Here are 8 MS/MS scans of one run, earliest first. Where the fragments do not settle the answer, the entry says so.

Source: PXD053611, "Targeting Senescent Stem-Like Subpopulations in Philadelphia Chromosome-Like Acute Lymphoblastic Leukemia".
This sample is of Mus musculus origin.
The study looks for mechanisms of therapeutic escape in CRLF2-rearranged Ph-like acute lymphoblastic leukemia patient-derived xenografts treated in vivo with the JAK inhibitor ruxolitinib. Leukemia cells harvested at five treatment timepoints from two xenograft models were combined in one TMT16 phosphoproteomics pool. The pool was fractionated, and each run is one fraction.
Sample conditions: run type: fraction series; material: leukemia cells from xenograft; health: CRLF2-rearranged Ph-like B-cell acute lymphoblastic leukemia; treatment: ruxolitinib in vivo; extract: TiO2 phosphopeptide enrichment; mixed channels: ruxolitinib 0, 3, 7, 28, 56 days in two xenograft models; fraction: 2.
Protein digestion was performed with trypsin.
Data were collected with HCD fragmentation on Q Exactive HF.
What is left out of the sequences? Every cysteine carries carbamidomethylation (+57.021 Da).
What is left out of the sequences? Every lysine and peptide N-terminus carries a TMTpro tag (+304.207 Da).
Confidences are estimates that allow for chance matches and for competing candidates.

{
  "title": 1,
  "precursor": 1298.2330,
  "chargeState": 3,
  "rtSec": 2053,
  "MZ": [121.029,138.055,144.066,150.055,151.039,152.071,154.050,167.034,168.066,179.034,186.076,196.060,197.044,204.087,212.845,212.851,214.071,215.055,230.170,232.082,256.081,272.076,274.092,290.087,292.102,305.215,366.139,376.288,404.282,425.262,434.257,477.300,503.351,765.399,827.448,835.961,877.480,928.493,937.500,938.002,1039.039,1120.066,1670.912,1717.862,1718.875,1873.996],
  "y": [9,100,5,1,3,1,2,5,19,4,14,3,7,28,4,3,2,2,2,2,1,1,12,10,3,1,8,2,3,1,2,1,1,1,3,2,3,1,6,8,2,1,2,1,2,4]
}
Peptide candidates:
* VVNSTTGPGEHLR with an N-glycan of about 2222 Da, composition not settled [fairly high, 90%]
Neutral mass: 3891.677 Da
Annotation: y3 +HLR (425.26); y7 (765.40); b1 +V (404.28); b2 +V (503.35); a1 (376.29); HexNAc fragment oxonium (138.06); HexNAc fragment oxonium (144.07); HexNAc-2H2O oxonium (168.07); HexNAc-H2O oxonium (186.08); HexNAc oxonium (204.09); NeuAc-H2O oxonium (274.09); NeuAc oxonium (292.10); HexHexNAc oxonium (366.14); Y0++ (835.96); Y1++ (937.50); Y2++ (1039.04); Y3++ (1120.07); Y0 (1670.91); Y1 (1874.00); tag ion (305.22); Y1++ M+1 (938.00)

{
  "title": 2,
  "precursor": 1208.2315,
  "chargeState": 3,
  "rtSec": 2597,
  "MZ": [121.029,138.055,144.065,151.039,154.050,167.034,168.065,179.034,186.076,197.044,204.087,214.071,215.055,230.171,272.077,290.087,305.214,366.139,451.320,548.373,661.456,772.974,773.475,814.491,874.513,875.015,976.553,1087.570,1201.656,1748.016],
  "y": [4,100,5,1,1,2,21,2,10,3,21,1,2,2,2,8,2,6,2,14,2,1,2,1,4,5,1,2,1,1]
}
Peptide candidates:
* NNLTHLPK plus an N-glycan near 2077 Da; its composition is open, taking the precursor as the M+1 isotope peak [fairly high, 90%]
Neutral mass: 3621.673 Da
Annotation: y1 +K (451.32); y2 +P (548.37); y3 +L (661.46); HexNAc fragment oxonium (138.06); HexNAc fragment oxonium (144.07); HexNAc-2H2O oxonium (168.07); HexNAc-H2O oxonium (186.08); HexNAc oxonium (204.09); HexHexNAc oxonium (366.14); Y0++ (772.97); Y1++ (874.51); Y1 (1748.02); tag ion (305.21); Y0++ M+1 (773.48); Y1++ M+1 (875.02)

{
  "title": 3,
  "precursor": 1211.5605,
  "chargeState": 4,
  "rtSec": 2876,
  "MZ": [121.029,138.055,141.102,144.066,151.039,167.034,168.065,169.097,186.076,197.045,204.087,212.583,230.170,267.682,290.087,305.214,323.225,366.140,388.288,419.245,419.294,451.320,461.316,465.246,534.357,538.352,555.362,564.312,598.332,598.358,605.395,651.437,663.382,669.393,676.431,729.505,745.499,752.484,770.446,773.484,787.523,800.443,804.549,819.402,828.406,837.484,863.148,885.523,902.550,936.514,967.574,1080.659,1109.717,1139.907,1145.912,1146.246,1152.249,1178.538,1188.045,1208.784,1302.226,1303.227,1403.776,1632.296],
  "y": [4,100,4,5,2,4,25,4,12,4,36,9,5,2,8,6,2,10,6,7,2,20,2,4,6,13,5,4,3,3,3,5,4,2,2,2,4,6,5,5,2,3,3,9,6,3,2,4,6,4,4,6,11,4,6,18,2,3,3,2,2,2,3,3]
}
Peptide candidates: unassigned
Neutral mass: 4842.213 Da

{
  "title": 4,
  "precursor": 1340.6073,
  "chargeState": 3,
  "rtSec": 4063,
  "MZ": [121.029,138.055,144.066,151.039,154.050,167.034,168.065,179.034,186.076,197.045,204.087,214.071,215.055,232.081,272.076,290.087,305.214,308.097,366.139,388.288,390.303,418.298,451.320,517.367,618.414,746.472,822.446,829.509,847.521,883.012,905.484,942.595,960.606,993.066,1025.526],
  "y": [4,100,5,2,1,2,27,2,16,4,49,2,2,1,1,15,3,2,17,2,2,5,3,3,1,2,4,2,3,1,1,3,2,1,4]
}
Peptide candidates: no reliable match
Neutral mass: 4018.800 Da

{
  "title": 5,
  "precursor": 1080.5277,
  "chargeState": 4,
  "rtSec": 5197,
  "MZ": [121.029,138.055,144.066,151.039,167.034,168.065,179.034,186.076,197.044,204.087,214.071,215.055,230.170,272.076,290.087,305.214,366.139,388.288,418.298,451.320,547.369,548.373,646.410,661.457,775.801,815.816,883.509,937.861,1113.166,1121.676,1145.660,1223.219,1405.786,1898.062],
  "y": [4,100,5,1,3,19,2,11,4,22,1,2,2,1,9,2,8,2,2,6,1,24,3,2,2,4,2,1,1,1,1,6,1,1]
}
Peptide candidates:
* LLDLSRNNLTHLPK plus an N-glycan near 2077 Da; its composition is open [fairly high, 90%]
Neutral mass: 4318.082 Da
Annotation: y1 +K (451.32); y2 +P (548.37); y3 +L (661.46); b1 +L (418.30); b3 +LD (646.41); HexNAc fragment oxonium (138.06); HexNAc fragment oxonium (144.07); HexNAc-2H2O oxonium (168.07); HexNAc-H2O oxonium (186.08); HexNAc oxonium (204.09); HexHexNAc oxonium (366.14); Y1+++ (815.82); Y2+++ (883.51); Y0++ (1121.68); Y1++ (1223.22); Y3++ (1405.79); tag ion (305.21)

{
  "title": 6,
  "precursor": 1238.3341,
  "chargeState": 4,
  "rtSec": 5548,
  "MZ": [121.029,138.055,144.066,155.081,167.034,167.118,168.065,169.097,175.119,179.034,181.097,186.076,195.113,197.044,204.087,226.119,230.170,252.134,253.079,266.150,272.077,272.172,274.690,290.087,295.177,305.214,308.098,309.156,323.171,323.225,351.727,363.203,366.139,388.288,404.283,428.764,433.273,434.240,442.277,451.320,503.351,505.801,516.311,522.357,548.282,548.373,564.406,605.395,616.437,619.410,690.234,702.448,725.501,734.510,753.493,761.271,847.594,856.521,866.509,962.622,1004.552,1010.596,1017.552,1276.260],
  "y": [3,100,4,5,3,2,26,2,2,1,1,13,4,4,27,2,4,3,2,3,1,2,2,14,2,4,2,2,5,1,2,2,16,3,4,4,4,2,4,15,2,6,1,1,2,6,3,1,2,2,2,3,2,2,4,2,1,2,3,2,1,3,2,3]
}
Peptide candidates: no confident match
Neutral mass: 4949.307 Da

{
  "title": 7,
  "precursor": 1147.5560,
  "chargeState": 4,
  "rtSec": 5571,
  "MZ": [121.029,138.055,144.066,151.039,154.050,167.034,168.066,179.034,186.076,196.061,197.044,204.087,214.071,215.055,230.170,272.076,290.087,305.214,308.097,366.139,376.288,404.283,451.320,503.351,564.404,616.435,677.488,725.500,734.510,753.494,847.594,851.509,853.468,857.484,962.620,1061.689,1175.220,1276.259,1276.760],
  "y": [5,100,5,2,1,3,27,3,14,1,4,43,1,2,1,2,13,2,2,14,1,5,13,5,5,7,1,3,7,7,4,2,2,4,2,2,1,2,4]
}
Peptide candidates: none found
Neutral mass: 4586.195 Da

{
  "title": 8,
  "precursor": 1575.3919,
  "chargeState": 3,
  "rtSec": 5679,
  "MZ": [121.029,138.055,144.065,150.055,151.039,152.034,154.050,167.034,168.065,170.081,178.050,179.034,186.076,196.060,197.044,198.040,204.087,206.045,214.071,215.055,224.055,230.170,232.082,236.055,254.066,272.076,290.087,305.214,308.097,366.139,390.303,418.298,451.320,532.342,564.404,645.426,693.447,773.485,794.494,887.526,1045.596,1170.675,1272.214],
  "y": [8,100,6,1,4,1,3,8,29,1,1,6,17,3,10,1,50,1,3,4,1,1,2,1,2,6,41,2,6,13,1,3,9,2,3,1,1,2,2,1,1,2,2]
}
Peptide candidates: no peptide assigned
Neutral mass: 4723.154 Da